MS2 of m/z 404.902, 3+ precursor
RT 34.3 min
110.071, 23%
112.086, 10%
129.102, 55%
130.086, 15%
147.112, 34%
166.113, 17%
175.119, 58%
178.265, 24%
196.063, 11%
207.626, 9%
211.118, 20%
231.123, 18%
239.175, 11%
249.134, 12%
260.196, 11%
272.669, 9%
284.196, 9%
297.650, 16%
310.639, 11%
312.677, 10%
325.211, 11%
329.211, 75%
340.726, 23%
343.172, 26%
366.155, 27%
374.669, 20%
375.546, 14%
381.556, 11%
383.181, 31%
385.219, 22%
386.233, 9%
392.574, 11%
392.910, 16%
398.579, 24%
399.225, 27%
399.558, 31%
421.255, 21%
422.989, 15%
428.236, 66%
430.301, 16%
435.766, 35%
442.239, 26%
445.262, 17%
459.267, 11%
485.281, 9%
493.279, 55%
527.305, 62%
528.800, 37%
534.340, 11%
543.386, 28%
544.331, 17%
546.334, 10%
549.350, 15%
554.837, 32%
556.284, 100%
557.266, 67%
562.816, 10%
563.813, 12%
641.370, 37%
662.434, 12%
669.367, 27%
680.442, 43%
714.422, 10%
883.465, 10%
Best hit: ARDVNIVNRR
Probability correct: 0.99
Mods: none
Matched intensity: 47%
Bonds covered: 8 of 9
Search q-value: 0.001
Taxon: Saccharomyces cerevisiae
Neutral mass: 1211.684 Da
Order not shown by the fragments: A1-R2
Fragment annotation:
175.119 → y1
166.113 → y2 2+
445.262 → y3
544.331 → y4
272.669 → y4 2+
329.211 → y5 2+
386.233 → y6 2+
435.766 → y7 2+
493.279 → y8 2+
343.172 → b3
442.239 → b4
556.284 → b5
669.367 → b6
428.236 → y3-NH3
527.305 → y4-NH3
562.816 → y9-NH3 2+
211.118 → b2-NH3
641.370 → a6
399.225 → precursor-NH3 3+
112.086 → Imm-R-NH3
399.558 → precursor-NH3 3+ iso1

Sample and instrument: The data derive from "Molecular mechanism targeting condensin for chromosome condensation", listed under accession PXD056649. The sample is from Saccharomyces cerevisiae. Sample details: material: recombinant Sgo1 (350-590) with Ycg1 (6-932, delta 499-555)-Brn1 (384-529); treatment: BS3 crosslinking; extract: gel band, trypsin digest. The proteins underwent trypsin digestion. Source instrument: Orbitrap Fusion Lumos.